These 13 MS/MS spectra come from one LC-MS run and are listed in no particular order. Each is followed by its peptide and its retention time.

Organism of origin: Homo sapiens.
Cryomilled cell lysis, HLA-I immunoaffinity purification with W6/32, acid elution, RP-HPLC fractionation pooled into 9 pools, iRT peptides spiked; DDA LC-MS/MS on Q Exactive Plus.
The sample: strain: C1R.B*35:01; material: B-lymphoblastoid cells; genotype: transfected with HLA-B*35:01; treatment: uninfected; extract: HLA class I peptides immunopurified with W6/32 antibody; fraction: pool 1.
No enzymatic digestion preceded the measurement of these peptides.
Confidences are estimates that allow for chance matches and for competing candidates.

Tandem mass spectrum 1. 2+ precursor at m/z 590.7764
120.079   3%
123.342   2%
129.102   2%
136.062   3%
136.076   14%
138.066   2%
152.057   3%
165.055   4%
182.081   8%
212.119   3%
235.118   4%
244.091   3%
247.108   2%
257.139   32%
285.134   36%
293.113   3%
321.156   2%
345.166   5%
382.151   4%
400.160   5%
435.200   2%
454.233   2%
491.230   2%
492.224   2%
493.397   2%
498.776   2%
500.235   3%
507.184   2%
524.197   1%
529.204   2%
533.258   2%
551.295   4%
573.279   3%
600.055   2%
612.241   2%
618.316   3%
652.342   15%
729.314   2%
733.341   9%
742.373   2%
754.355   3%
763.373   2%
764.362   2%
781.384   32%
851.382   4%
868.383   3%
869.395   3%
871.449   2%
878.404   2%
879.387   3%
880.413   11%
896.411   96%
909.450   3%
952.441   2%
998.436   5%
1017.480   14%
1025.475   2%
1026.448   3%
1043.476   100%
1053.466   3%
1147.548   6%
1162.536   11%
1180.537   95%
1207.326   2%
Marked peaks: [(1043.48, "y8"), (896.41, "y7"), (1180.54, "precursor"), (285.13, "b2"), (781.38, "y6"), (257.14, "a2"), (652.34, "y5"), (136.08, "imm Y"), (182.08, "y1"), (400.16, "b3"), (382.15, "b3-H2O"), (551.30, "y4"), (1026.45, "y8-NH3"), (879.39, "y7-NH3"), (120.08, "imm F"), (500.24, "b8^2"), (763.37, "y6-H2O"), (321.16, "y2-NH3"), (764.36, "y6-NH3"), (878.40, "y7-H2O"), (1025.48, "y8-H2O"), (529.20, "b4"), (491.23, "b8-H2O^2"), (729.31, "b6"), (612.24, "b5-H2O"), (435.20, "y3-NH3")]
Top hit: HFDETVNRY - secure
Recorded at 30.0 min

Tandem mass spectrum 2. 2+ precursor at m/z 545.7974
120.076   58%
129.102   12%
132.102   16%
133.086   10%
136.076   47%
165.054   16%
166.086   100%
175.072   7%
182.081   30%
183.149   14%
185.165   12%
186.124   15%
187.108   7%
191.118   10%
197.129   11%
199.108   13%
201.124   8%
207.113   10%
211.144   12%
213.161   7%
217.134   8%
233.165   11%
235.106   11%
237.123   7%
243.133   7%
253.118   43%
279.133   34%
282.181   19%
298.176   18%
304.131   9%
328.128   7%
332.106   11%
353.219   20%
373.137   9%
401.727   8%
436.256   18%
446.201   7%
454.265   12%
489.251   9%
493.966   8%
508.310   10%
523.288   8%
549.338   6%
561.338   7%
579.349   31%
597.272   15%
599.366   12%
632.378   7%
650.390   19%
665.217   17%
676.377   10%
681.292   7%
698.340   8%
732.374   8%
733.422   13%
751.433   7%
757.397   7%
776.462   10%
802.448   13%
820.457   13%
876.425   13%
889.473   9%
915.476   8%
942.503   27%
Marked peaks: [(166.09, "y1"), (253.12, "y2"), (579.35, "b6"), (353.22, "int(PLAA)"), (282.18, "int(PLA)"), (650.39, "b7"), (298.18, "b3"), (733.42, "b8-H2O"), (199.11, "b2"), (820.46, "b9-H2O"), (454.27, "int(PLAAT)"), (235.11, "y2-H2O"), (508.31, "b5"), (751.43, "b8"), (632.38, "b7-H2O"), (561.34, "b6-H2O"), (549.34, "int(PVPLAA)")]
Top hit: TPVPLAATSSF - secure
Recorded at 60.6 min

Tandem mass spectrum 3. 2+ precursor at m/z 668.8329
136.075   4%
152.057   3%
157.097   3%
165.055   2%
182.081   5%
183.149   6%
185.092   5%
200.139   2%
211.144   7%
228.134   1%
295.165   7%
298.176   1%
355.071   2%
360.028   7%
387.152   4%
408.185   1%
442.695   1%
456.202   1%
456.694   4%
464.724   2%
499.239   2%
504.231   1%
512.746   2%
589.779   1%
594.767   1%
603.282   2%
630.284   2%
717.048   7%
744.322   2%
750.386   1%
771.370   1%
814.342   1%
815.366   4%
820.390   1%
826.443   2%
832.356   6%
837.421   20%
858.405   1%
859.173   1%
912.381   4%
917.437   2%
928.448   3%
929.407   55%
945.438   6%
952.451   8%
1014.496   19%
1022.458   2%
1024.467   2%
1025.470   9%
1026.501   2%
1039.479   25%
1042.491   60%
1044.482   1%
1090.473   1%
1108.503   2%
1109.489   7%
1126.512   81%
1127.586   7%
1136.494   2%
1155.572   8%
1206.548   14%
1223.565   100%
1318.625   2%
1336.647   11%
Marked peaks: [(1223.57, "y11"), (1126.51, "y10"), (1042.49, "b10"), (1039.48, "y9"), (837.42, "y7"), (1014.50, "a10"), (1206.55, "y11-NH3"), (1336.65, "precursor"), (1025.47, "b10-NH3"), (952.45, "y8"), (1155.57, "b11"), (1127.59, "a11"), (1109.49, "y10-NH3"), (295.17, "y2"), (211.14, "b2"), (183.15, "a2"), (185.09, "int(PS)"), (182.08, "y1"), (136.08, "imm Y"), (387.15, "int(PSSD)"), (157.10, "int(PS-CO)"), (928.45, "b9"), (603.28, "y11-H2O^2"), (1108.50, "y10-H2O"), (1022.46, "y9-NH3"), (464.72, "b9^2"), (200.14, "int(NL-CO)"), (512.75, "b10-H2O^2"), (630.28, "int(PSSDSR)"), (228.13, "int(NL)"), (820.39, "y7-NH3"), (298.18, "b3"), (750.39, "y6")]
Top hit: IPSSDSRNANLY - secure
Recorded at 33.0 min

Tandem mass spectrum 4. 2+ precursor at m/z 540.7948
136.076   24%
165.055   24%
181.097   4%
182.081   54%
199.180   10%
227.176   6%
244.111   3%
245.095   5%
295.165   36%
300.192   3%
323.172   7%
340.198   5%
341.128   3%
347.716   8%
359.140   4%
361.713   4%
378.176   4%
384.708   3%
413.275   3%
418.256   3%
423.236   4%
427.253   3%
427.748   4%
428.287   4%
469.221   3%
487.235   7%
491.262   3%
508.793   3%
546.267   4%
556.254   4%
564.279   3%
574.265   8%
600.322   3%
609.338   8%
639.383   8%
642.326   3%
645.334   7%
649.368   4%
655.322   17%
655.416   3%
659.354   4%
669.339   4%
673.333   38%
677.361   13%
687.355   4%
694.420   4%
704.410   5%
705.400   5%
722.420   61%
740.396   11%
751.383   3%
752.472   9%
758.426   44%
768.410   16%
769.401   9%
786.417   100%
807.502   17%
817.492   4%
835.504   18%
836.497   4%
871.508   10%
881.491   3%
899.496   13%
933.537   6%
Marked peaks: [(786.42, "b7"), (722.42, "b7-CH4SO"), (182.08, "y1"), (758.43, "a7"), (673.33, "b6"), (295.17, "y2"), (136.08, "imm Y"), (835.50, "b8-CH4SO"), (655.32, "b6-H2O"), (768.41, "b7-H2O"), (899.50, "b8"), (199.18, "int(LL-CO)"), (871.51, "a8"), (609.34, "b6-CH4SO"), (574.27, "b5"), (639.38, "int(PNKSVL)"), (487.24, "b4"), (933.54, "y8"), (227.18, "int(LL)"), (340.20, "int(PNK)"), (245.10, "b2"), (181.10, "b2-CH4SO"), (359.14, "b3"), (428.29, "int(KSVL)"), (556.25, "b5-H2O"), (546.27, "a5"), (423.24, "b4-CH4SO"), (300.19, "int(SVL)"), (384.71, "b7-H2O^2"), (341.13, "b3-H2O"), (508.79, "precursor-CH4SO^2"), (469.22, "b4-H2O"), (413.28, "int(SVLL)"), (881.49, "b8-H2O")]
Top hit: M(ox)PNKSVLLY - secure
Recorded at 40.0 min

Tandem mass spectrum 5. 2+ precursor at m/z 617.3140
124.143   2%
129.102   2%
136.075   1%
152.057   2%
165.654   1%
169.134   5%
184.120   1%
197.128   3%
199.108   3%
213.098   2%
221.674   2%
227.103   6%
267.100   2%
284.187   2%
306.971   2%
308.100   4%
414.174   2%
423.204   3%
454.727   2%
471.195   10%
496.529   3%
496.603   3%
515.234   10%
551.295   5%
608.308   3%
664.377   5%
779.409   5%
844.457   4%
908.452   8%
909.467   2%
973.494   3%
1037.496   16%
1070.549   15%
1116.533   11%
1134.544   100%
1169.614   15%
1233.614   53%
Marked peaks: [(1134.54, "y9"), (1233.61, "precursor"), (1037.50, "y8"), (1070.55, "y9-CH4SO"), (1116.53, "y9-H2O"), (908.45, "y7"), (227.10, "int(PE)"), (664.38, "y5"), (779.41, "y6"), (169.13, "a2"), (551.30, "y4"), (844.46, "y7-CH4SO"), (423.20, "y3"), (197.13, "b2"), (973.49, "y8-CH4SO"), (608.31, "precursor-H2O^2"), (199.11, "int(PE-CO)"), (454.73, "y7^2"), (267.10, "y2")]
Top hit: VPEEDLKRTM(ox) - secure
Recorded at 22.5 min

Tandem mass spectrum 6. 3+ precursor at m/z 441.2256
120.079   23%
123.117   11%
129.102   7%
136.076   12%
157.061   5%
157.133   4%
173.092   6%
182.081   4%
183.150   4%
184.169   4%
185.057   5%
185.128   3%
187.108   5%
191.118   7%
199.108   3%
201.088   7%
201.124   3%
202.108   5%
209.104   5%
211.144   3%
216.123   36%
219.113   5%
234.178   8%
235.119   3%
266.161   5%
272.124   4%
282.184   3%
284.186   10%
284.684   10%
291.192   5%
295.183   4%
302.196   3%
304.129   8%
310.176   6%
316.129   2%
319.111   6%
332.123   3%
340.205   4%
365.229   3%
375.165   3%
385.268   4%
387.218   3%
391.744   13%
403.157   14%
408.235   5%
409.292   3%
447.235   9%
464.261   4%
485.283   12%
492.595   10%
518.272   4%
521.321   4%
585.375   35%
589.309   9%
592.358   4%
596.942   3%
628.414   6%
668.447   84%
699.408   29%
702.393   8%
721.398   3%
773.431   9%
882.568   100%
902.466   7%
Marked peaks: [(120.08, "imm F"), (403.16, "b4-NH3"), (136.08, "imm Y"), (589.31, "y5"), (447.24, "y3"), (773.43, "y7"), (702.39, "y6"), (902.47, "y8"), (310.18, "y2"), (185.06, "b2-NH3"), (182.08, "y1"), (518.27, "y4"), (332.12, "b3-NH3"), (387.22, "y7^2")]
Top hit: SNFAEALAAHKY - secure
Recorded at 43.6 min

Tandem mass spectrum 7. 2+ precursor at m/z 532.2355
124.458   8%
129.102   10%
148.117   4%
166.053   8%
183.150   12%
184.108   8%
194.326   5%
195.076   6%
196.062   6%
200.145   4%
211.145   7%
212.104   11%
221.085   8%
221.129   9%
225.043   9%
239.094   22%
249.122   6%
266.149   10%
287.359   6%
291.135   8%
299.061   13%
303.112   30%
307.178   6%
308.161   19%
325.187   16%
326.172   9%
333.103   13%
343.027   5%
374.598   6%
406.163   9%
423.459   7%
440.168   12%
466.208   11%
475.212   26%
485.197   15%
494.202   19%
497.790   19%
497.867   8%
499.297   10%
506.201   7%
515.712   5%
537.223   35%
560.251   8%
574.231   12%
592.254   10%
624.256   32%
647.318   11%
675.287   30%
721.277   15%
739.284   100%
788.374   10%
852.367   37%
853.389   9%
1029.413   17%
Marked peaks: [(739.28, "y6"), (852.37, "y7"), (537.22, "y4"), (624.26, "y5"), (675.29, "y6-CH4SO"), (303.11, "y2"), (475.21, "y8^2"), (308.16, "b3-NH3"), (325.19, "b3"), (721.28, "y6-H2O"), (440.17, "y3"), (183.15, "int(PL-CO)"), (212.10, "b2"), (466.21, "y8-H2O^2"), (647.32, "int(PLDSPH)"), (788.37, "y7-CH4SO"), (326.17, "int(PLD)"), (184.11, "a2"), (166.05, "y1"), (211.15, "int(PL)"), (195.08, "b2-NH3"), (307.18, "b3-H2O")]
Top hit: NPLDSPHHM(ox) - secure
Recorded at 20.9 min

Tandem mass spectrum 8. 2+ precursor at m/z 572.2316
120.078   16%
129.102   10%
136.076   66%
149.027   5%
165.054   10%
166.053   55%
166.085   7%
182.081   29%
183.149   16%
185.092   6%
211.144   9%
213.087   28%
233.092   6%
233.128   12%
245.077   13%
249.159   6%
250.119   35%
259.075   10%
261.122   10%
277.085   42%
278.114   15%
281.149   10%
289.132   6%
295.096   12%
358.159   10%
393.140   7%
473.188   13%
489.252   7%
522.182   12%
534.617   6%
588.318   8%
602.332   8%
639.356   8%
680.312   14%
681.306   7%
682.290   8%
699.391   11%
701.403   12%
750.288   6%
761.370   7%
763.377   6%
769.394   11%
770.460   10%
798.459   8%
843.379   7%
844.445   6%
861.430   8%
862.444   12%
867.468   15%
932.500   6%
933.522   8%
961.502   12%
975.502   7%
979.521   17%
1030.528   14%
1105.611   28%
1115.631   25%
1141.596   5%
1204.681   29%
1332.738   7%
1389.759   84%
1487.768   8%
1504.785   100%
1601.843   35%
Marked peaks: [(136.08, "imm Y"), (166.05, "y1"), (277.09, "y2-H2O"), (250.12, "a2"), (278.11, "b2"), (473.19, "int(DELD)"), (522.18, "b4"), (295.10, "y2"), (358.16, "int(DEL)"), (393.14, "b3"), (750.29, "b6")]
Top hit: NYDELDVEM(ox) - secure
Recorded at 49.4 min

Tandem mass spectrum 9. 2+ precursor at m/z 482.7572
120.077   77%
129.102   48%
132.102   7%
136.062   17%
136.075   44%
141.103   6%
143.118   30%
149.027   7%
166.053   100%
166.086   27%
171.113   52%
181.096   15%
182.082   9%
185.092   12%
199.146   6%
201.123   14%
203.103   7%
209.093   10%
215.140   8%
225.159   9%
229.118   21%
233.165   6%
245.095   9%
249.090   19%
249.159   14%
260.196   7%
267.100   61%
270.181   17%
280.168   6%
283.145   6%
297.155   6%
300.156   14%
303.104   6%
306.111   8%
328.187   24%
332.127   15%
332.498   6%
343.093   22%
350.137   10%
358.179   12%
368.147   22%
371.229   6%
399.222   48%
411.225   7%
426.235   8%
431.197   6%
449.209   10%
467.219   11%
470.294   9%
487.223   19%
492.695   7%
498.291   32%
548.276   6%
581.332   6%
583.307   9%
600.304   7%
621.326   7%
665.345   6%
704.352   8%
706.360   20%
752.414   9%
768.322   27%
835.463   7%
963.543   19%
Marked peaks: [(166.05, "y1"), (267.10, "y2"), (171.11, "b2"), (399.22, "b4"), (498.29, "b5"), (143.12, "a2"), (328.19, "int(VEV)"), (368.15, "y3"), (249.09, "y2-H2O"), (270.18, "b3"), (300.16, "int(AVE)"), (467.22, "y4"), (350.14, "y3-H2O"), (449.21, "y4-H2O"), (470.29, "a5"), (203.10, "y2-CH4SO"), (371.23, "a4"), (548.28, "y5-H2O")]
Top hit: VAVEVVTTM(ox) - secure
Recorded at 44.4 min

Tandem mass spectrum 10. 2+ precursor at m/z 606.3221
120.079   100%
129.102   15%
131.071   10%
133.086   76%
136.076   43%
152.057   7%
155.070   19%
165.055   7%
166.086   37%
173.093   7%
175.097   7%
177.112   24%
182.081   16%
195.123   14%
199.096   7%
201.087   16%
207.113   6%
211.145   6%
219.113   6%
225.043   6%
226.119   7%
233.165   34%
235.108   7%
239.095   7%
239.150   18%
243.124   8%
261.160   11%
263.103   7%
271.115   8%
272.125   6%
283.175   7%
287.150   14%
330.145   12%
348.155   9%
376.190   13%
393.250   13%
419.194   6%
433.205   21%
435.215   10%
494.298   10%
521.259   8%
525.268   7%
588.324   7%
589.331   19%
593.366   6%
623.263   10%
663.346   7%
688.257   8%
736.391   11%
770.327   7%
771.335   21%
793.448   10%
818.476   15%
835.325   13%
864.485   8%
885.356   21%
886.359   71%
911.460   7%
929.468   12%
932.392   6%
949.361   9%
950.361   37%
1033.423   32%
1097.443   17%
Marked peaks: [(120.08, "imm F"), (166.09, "y1"), (201.09, "b2"), (330.15, "b3-H2O"), (929.47, "b9-H2O"), (793.45, "y7"), (494.30, "y4"), (348.16, "b3"), (864.49, "y8"), (173.09, "a2"), (272.13, "int(AEA)"), (593.37, "y5"), (419.19, "b4")]
Top hit: EAFAEAVKTVF - secure
Recorded at 61.2 min

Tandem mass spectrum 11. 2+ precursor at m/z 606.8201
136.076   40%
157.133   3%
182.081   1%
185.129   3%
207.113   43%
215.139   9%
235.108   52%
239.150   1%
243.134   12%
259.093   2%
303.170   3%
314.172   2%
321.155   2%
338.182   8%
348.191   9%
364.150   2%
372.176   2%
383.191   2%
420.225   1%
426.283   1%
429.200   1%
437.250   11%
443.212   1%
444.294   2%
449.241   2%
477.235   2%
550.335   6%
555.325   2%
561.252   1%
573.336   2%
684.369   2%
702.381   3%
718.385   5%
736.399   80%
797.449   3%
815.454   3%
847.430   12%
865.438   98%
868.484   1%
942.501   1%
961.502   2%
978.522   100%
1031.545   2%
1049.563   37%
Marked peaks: [(978.52, "y8"), (865.44, "y7"), (736.40, "y6"), (235.11, "b2"), (207.11, "a2"), (136.08, "imm Y"), (1049.56, "y9"), (847.43, "y7-H2O"), (243.13, "int(LE)"), (437.25, "y3"), (215.14, "int(LE-CO)"), (348.19, "b3"), (338.18, "y2"), (550.34, "y4"), (718.39, "y6-H2O"), (185.13, "int(AL)"), (157.13, "int(AL-CO)"), (477.24, "b4"), (372.18, "int(LEE)"), (314.17, "int(ALE)"), (1031.55, "b9"), (259.09, "int(EE)"), (321.16, "y2-NH3"), (961.50, "y8-NH3"), (449.24, "a4"), (443.21, "int(ALEE)"), (182.08, "y1"), (426.28, "int(GIVR)"), (420.23, "y3-NH3"), (429.20, "int(LEEG)")]
Top hit: YALEEGIVRY - secure
Recorded at 51.5 min

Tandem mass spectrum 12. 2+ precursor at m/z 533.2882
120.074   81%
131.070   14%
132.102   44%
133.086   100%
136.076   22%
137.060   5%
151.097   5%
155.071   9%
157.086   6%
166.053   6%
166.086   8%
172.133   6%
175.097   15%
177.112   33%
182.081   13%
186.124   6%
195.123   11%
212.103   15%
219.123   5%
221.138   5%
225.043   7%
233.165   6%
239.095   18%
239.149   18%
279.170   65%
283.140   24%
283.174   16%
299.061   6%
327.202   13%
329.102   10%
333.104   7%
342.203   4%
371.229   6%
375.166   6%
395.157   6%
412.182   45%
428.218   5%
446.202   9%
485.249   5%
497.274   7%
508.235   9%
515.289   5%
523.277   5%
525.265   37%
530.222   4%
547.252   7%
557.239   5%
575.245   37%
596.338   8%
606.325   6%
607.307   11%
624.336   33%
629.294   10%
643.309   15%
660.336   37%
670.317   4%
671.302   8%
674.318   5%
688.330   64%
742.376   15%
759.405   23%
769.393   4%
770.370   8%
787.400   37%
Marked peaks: [(279.17, "y2"), (688.33, "b6"), (412.18, "int(PNAE)"), (132.10, "y1"), (660.34, "a6"), (575.25, "b5"), (525.27, "int(PNAEL)"), (787.40, "b7"), (624.34, "int(PNAELV)"), (283.14, "int(PNA)"), (759.41, "a7"), (136.08, "imm Y"), (446.20, "b4"), (770.37, "b7-NH3"), (671.30, "b6-NH3"), (547.25, "a5"), (375.17, "b3"), (557.24, "b5-H2O"), (670.32, "b6-H2O"), (769.39, "b7-H2O"), (342.20, "int(ELV)")]
Top hit: YPNAELVFL - secure
Recorded at 75.9 min

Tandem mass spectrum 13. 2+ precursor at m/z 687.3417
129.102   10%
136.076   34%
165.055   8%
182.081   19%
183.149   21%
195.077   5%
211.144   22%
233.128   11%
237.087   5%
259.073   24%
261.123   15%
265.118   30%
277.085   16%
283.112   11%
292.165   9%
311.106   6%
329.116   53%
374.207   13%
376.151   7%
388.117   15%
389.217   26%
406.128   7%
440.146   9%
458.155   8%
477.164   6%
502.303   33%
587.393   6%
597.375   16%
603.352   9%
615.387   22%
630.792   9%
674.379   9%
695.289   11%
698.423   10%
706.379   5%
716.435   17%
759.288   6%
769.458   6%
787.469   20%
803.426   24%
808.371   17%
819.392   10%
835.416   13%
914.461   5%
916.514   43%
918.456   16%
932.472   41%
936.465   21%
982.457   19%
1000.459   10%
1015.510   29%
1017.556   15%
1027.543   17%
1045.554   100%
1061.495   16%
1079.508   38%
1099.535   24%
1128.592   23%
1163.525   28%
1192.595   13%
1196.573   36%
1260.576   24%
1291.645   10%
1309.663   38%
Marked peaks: [(1045.55, "b9"), (329.12, "y2"), (916.51, "b8"), (136.08, "imm Y"), (502.30, "b4"), (265.12, "y2-CH4SO"), (1163.53, "y9"), (389.22, "int(PYK)"), (1260.58, "y10"), (259.07, "int(EM(ox)-H2O)"), (1099.54, "y9-CH4SO"), (1128.59, "b10-CH4SO"), (615.39, "b5"), (211.14, "b2"), (183.15, "a2"), (936.47, "y8-CH4SO"), (787.47, "b7"), (182.08, "y1"), (982.46, "y8-H2O"), (1027.54, "b9-H2O"), (716.44, "b6"), (808.37, "y7-CH4SO"), (597.38, "b5-H2O"), (277.09, "int(EM(ox))"), (1017.56, "a9"), (261.12, "int(PY)"), (388.12, "int(EEM(ox)-H2O)"), (374.21, "b3"), (1192.60, "b10"), (695.29, "y6-CH4SO"), (233.13, "int(PY-CO)"), (1000.46, "y8"), (698.42, "b6-H2O"), (603.35, "int(PYKIT)"), (292.17, "int(YK)"), (630.79, "y10^2"), (440.15, "y3-H2O"), (458.16, "y3"), (406.13, "int(EEM(ox))"), (769.46, "b7-H2O"), (477.16, "int(AEEM(ox))"), (759.29, "y6"), (587.39, "a5"), (311.11, "y2-H2O")]
Top hit: LPYKITAEEM(ox)Y - secure
Recorded at 45.3 min